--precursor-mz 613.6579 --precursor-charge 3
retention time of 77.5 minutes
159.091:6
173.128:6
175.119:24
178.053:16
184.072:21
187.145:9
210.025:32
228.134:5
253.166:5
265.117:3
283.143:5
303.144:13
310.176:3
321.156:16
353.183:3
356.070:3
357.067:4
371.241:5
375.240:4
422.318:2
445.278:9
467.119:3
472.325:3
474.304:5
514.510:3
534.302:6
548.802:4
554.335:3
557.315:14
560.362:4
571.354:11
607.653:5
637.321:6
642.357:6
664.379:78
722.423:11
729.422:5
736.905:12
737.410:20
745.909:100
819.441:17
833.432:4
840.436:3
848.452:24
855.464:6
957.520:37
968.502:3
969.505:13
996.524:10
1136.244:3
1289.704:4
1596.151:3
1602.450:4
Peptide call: GSGFYTIRPMASPSLVR
Estimated probability: 99%
Modifications: none; Molecular formula: C82H131N23O23S; Calculated monoisotopic mass: 1837.9509 Da; Error: +0.5 ppm; Explained intensity: 59%; Cleavages seen: 9 of 16; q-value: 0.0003; Protein: Fibrinogen-like protein 1 (fgl1, A0A1S3SVF8); Organism: Salmo salar
Peak labels: 175.119 -> y1, 184.072 -> b3-H2O, 265.117 -> int(YT), 371.241 -> int(TIR), 474.304 -> y4, 534.302 -> int(YTIR), 548.802 -> y10-NH3++, 554.335 -> y5-NH3, 557.315 -> y10++, 571.354 -> y5, 607.653 -> prec-H2O+++, 664.379 -> y12++, 729.422 -> y7, 736.905 -> y13-H2O++, 737.410 -> y13-NH3++, 745.909 -> y13++, 819.441 -> y14++, 957.520 -> y9

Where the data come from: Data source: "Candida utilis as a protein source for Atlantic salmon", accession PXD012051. Source organism: Salmo salar. Recorded for this sample: material: blood plasma. Proteins were digested with trypsin. The measurements were made on Q Exactive.